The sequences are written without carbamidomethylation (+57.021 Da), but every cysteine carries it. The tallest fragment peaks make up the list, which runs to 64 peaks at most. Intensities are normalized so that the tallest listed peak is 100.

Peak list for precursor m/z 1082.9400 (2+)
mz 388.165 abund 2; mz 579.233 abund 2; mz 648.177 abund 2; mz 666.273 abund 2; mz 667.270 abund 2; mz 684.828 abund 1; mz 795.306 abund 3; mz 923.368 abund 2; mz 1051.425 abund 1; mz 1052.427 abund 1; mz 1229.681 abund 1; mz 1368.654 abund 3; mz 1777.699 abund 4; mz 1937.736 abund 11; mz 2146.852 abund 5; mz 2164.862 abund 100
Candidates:
1. NLCPDGDNDIQQESSDDSR 90%
PTMs: only the fixed ones | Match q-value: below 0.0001 | Observed mass: 2163.865 Da
Assignments: 2164.86 -> precursor; 1937.74 -> y(17); 1777.70 -> y(16); 795.31 -> y(7); 923.37 -> y(8); 666.27 -> y(6); 388.17 -> b(3); 579.23 -> y(5); 1052.43 -> y(9) M+1; 1051.43 -> y(9)

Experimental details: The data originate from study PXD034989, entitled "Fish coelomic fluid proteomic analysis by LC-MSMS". Proteolysis was carried out with trypsin. Instrument | timsTOF Pro.